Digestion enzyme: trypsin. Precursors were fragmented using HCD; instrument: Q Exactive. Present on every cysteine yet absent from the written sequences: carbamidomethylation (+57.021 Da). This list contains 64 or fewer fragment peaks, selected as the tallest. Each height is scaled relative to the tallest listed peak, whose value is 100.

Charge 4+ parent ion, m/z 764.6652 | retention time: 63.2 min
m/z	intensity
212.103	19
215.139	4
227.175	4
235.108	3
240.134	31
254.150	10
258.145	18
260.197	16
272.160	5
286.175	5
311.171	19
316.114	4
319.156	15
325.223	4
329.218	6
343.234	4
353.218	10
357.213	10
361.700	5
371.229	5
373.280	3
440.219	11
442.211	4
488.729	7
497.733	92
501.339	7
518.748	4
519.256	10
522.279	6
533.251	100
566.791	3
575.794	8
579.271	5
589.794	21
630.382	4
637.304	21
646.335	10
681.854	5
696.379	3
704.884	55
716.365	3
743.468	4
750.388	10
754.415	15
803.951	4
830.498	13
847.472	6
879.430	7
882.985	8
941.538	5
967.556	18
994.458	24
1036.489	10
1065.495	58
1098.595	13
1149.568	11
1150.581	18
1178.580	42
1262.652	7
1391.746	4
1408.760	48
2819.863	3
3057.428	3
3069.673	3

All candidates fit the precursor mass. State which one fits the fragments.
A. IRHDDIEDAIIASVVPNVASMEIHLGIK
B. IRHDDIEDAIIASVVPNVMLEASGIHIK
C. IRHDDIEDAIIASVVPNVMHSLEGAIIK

C

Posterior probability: 99%
What each peak is:
212.103 int. PN
227.175 int. II
240.134 int. ASV-H2O
254.150 int. IAS-H2O
258.145 int. ASV
260.197 y2
272.160 int. IAS
286.175 int. SVV
311.171 int. VPN
316.114 int. EDA
319.156 b5++
357.213 int. ASVV
371.229 int. IASV
373.280 y3
440.219 b7++
442.211 int. PNVM
488.729 b8-H2O++
497.733 b8++
501.339 y5
522.279 b4
533.251 b9++
579.271 int. PNVMH
589.794 b10++
630.382 y6
637.304 b5
646.335 b11++
681.854 b12++
704.884 y13++
716.365 b13-H2O++
743.468 y7
750.388 b6
754.415 y14++
803.951 y15++
830.498 y8
847.472 y16++
879.430 b7
882.985 y17++
967.556 y9
994.458 b8
1065.495 b9
1098.595 y10
1150.581 a10
1178.580 b10
1391.746 y13-NH3
1408.760 y13